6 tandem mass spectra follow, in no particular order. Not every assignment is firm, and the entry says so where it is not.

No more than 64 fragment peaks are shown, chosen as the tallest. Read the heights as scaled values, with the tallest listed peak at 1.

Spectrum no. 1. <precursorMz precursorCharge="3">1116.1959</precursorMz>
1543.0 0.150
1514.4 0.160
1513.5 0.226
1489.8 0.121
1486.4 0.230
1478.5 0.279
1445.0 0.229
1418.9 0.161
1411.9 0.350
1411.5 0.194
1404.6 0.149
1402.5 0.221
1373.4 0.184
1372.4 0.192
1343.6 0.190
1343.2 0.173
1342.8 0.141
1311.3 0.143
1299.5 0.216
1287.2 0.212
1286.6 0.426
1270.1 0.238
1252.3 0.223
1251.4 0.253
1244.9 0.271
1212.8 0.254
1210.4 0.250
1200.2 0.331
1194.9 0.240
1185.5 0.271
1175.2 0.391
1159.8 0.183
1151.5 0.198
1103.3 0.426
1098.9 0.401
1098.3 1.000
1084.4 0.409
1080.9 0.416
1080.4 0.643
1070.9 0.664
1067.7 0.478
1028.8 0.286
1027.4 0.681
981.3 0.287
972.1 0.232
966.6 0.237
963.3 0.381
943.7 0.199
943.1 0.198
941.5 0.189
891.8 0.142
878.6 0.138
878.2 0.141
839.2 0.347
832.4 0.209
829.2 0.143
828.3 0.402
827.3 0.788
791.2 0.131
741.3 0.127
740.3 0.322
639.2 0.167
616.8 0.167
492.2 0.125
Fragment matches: y(4) at 492.2, y(5) +F at 639.2, y(6) +T at 740.3, y(7) +S at 827.3, y(9) +SI at 1027.4, y(10) +A at 1098.3, y(11) +S at 1185.5, y(12) +T at 1286.6, y(14) +AE at 1486.4, y(24)²⁺ at 1299.5, b(10) at 981.3, b(11) +V at 1080.4, b(13) +EY at 1372.4, b(21)²⁺ at 1080.9, b(30)²⁺ at 1543.0, b(9)-H2O at 832.4, y(6) iso1 at 741.3, y(7) iso1 at 828.3, b(13) iso1 at 1373.4
Leading candidate: ASAFSALTTMVEYATDTVAETSASISTFVMDK at M+1
Confidence in the match: probable
Modified residues: none; Theoretical neutral mass: 3344.5680 Da; Share of listed intensity explained: 38%

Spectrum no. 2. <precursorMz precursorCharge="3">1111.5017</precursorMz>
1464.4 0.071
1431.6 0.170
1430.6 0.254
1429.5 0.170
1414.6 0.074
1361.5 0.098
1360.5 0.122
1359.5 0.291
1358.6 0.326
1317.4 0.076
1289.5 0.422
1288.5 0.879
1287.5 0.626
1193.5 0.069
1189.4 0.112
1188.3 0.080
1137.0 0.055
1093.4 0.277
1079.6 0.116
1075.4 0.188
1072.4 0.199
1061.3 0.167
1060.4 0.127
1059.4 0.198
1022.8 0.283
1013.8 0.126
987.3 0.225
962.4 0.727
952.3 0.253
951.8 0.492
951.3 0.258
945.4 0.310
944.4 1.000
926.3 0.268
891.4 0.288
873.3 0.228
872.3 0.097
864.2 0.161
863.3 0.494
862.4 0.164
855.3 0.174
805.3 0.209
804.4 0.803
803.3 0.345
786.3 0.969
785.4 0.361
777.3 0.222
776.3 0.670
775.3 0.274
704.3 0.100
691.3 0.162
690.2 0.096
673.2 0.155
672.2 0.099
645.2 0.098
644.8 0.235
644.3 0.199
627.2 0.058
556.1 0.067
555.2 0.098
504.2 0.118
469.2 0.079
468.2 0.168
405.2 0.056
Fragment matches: y(3) +EEK at 405.2, y(4) +V at 504.2, y(6) +TV at 704.3, y(7) +V at 803.3, y(9) +EE at 1061.3, y(11) +PE at 1287.5, y(11)²⁺ at 644.3, y(12) +A at 1358.6, y(13) +A at 1429.5, y(17)²⁺ at 944.4, y(19)²⁺ +QE at 1072.4, y(20)²⁺ +E at 1137.0, y(21)²⁺ +L at 1193.5, b(9) at 1059.4, b(10) +E at 1188.3, b(16)²⁺ at 951.8, b(17)²⁺ +A at 987.3, b(18)²⁺ +A at 1022.8, b(25)²⁺ at 1414.6, b(18)-H2O²⁺ at 1013.8, b(9) iso1 at 1060.4, y(12) iso1 at 1359.5
Leading candidate: EEEQTAEELEQEQDN(deam)VAAPEEEVTVVEEK at M+1
Confidence in the match: outside chance
Lower-ranked matches: EEEQTAEELEQEQDNVAAPEEEVTVVEEK at M+2 - outside chance; EEEQTAEELEQ(deam)EQDNVAAPEEEVTVVEEK at M+1 - outside chance; EEEQTAEELEQEQ(deam)DNVAAPEEEVTVVEEK at M+1 - outside chance

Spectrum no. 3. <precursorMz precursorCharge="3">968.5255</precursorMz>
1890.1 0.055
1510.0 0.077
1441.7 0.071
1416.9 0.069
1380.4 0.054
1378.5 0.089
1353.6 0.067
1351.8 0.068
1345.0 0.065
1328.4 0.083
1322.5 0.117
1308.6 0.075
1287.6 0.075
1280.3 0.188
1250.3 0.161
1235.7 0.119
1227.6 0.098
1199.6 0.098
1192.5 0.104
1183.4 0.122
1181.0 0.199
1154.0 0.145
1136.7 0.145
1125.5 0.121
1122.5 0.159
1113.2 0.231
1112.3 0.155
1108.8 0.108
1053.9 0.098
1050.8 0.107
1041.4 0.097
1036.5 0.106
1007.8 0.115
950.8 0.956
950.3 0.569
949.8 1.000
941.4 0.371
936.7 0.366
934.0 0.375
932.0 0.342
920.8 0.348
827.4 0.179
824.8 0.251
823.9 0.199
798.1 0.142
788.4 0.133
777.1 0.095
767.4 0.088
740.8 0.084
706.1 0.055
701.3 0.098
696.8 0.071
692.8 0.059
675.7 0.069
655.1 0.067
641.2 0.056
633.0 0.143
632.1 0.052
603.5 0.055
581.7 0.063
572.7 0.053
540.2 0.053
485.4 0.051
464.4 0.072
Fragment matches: y(9)²⁺ at 540.2, y(11) +GN at 1250.3, y(12) +Q at 1378.5, y(14)²⁺ +SS at 777.1, b(11) at 1122.5, b(12) +L at 1235.7, b(13)²⁺ +D at 675.7, b(16)²⁺ +SSQ at 827.4, b(23)²⁺ at 1199.6, b(25)²⁺ +NM at 1322.5, y(24)-H2O²⁺ at 1280.3
Leading candidate: LLVEAGLDVVILDSSQGNSVFQLNMIK at M+1
Confidence in the match: uncertain

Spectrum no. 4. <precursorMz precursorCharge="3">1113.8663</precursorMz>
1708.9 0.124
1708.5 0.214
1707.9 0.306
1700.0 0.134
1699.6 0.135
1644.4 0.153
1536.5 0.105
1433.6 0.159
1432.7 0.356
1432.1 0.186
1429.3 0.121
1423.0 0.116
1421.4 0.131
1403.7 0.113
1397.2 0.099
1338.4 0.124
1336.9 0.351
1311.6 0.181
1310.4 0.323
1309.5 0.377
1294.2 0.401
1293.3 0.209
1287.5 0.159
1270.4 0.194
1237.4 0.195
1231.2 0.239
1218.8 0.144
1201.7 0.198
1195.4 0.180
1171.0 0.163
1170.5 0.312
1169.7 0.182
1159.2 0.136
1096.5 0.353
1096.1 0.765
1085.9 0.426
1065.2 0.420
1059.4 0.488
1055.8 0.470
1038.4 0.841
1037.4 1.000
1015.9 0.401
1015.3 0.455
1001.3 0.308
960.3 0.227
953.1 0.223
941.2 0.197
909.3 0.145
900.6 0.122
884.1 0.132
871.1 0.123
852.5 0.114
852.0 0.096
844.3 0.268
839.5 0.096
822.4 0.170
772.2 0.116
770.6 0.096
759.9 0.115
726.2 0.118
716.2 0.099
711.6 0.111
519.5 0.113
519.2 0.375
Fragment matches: y(8) at 909.3, y(12) at 1195.4, y(13) +N at 1309.5, y(23)²⁺ at 1169.7, y(28)²⁺ at 1432.1, b(10) at 1001.3, b(12) +IS at 1201.7, b(20)²⁺ at 1015.3, b(27)²⁺ at 1336.9, y(19)-H2O²⁺ at 953.1, b(11)-H2O at 1096.5, y(13) iso1 at 1310.4
Leading candidate: SNSSTPLNTVISTNNNSANINAAGSNQFTSANK at M+1
Confidence in the match: probable
Modified residues: none; Theoretical neutral mass: 3337.5771 Da; Share of listed intensity explained: 21%

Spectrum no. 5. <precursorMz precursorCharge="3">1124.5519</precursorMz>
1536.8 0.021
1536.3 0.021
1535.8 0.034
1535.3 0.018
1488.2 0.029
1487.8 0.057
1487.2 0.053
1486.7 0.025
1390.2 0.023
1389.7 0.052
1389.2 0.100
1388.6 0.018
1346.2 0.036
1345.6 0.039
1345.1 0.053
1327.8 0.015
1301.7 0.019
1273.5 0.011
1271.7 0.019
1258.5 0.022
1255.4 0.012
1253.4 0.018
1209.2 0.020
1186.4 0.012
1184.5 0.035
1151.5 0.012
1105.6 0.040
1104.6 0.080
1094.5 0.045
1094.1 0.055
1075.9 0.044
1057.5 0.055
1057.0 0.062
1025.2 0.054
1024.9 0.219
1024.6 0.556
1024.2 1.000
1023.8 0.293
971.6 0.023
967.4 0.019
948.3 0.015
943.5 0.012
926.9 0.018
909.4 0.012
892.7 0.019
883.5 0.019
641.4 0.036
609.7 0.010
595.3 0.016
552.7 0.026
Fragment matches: y(9) at 1104.6, y(9)²⁺ at 552.7, y(19)²⁺ at 1094.1, y(24)²⁺ at 1345.1, y(25)²⁺ +S at 1389.2, y(27)²⁺ +PV at 1486.7, y(28)³⁺ +P at 1024.2, y(29)³⁺ +V at 1057.0, b(12) at 1184.5, y(9) iso1 at 1105.6
Leading candidate: SDVPPVSSSTNISPANETQLEIPDTQELHHK at M+1
Confidence in the match: probable
Modified residues: none; Theoretical neutral mass: 3369.6325 Da; Share of listed intensity explained: 42%

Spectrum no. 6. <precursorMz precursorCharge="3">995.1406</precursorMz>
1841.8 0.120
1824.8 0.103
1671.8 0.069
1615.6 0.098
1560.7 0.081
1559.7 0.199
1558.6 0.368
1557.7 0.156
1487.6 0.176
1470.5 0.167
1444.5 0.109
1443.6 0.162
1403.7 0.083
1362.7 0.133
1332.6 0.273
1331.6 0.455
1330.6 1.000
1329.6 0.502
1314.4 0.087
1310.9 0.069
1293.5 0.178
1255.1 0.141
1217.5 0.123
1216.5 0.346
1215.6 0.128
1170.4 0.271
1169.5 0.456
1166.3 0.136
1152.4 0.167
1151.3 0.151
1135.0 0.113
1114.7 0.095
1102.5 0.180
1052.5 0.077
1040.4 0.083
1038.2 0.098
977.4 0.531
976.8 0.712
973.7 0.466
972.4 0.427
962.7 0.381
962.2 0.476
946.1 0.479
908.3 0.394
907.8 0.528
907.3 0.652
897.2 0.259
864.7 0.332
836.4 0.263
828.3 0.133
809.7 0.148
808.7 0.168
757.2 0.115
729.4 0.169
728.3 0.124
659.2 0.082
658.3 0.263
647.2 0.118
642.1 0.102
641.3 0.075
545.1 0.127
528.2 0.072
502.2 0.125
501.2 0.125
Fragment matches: y(10) at 1293.5, y(10)²⁺ at 647.2, y(15)²⁺ at 907.3, b(12) at 1403.7, b(10)-NH3 at 1152.4, b(15)-H2O at 1671.8, b(15)-H2O²⁺ at 836.4, b(10) or b(20)²⁺ at 1169.5, y(22)²⁺ or b(11)-H2O at 1314.4
Leading candidate: IQNDLDQQTIYANTAQNNYEQELQK at M+1
Confidence in the match: uncertain

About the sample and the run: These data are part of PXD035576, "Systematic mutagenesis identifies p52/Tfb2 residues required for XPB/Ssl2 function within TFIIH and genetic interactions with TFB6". In terms of species, the sample is from Saccharomyces cerevisiae. The proteins had been digested by trypsin. The mass spectrometer was Orbitrap Eclipse. Fragment m/z values are accurate only to about 0.5.